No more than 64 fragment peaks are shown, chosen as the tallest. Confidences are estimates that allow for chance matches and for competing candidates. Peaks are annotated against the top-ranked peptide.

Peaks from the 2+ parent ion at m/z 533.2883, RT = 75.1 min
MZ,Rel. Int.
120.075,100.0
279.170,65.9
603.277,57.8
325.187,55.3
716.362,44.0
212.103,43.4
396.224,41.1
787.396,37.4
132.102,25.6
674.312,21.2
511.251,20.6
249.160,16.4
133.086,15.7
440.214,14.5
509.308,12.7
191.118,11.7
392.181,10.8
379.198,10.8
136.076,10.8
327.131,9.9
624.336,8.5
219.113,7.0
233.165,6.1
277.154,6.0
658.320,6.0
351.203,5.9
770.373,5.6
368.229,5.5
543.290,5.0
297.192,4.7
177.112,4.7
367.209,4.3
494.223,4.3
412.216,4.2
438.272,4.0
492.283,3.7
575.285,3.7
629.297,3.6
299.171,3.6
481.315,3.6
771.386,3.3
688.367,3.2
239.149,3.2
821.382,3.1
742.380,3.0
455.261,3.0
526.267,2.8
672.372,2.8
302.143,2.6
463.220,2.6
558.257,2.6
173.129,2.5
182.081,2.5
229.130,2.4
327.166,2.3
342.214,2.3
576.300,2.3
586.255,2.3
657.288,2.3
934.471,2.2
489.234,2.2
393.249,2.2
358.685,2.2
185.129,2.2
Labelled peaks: y1 +L (132.102), y2 +F (279.170), b2 +IY (277.154), b3 +D (392.181), b4 +P (489.234), b5 +N (603.277), b6 +L (716.362), b7 +A (787.396), b8 +F (934.471), b5-NH3 (586.255), b7-NH3 (770.373), a2 (249.160), a5 (575.285), a6 (688.367), internal-NLA (299.171), internal-PNL (325.187), internal-DPN (327.131), internal-PNLA (396.224), internal-DPNL (440.214), internal-PNLAF (543.290), imm(Y) (136.076)
Leading candidate: IYDPNLAFL (high, 99%)
Elemental formula: C52H76N10O14 | Matched intensity: 54% | Bonds covered: 7 of 8 | Protein's organism: Homo sapiens | Stretches of unproven order: I1-Y2

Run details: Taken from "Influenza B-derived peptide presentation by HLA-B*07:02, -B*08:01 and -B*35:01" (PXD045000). Taxonomy: Homo sapiens. Conditions of this sample: strain: C1R.B*35:01; material: B-lymphoblastoid cells; genotype: transfected with HLA-B*35:01; treatment: uninfected; extract: HLA class I peptides immunopurified with W6/32 antibody; fraction: pool 4. These peptides were analyzed without prior protease digestion. Acquisition instrument: Q Exactive.